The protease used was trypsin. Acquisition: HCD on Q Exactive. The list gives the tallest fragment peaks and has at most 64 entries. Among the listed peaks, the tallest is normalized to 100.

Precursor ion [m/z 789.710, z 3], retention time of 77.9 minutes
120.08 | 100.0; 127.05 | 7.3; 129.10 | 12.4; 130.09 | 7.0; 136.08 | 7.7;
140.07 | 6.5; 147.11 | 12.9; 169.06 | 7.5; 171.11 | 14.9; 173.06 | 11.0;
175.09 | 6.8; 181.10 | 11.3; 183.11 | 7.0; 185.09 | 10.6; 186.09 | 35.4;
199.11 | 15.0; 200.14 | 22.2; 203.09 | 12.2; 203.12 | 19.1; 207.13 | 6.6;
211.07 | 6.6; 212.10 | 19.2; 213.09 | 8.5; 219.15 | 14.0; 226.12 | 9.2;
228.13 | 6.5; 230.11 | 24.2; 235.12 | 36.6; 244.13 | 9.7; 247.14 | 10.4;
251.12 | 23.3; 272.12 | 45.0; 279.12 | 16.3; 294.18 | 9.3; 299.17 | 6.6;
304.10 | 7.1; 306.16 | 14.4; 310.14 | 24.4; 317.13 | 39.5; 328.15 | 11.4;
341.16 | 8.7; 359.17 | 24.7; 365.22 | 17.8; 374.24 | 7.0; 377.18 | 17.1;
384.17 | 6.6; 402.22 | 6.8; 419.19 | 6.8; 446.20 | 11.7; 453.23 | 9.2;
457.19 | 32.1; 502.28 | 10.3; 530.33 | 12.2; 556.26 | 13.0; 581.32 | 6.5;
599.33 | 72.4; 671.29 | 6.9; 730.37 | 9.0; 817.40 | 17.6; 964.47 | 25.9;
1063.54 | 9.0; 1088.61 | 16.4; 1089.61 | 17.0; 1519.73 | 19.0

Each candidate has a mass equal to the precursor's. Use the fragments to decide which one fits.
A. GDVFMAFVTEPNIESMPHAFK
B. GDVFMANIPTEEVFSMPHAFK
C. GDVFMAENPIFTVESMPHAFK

GDVFMANIPTEEVFSMPHAFK, candidate B. Matched b and y ions by option: 11 for A, 13 for B and 11 for C.

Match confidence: 0.99
What each peak is: 120.08 (imm F), 129.10 (y1-H2O), 130.09 (y1-NH3), 147.11 (y1), 173.06 (b2), 183.11 (y3^2), 244.13 (a3), 272.12 (b3), 294.18 (y2), 299.17 (internal-ANI), 306.16 (internal-PHA), 310.14 (internal-PTE-H2O), 317.13 (internal-MAN), 328.15 (internal-PTE), 365.22 (y3), 457.19 (internal-PTEE), 502.28 (y4), 556.26 (internal-PTEEV), 599.33 (y5), 730.37 (y6), 817.40 (y7), 964.47 (y8), 1063.54 (y9), 1519.73 (y13)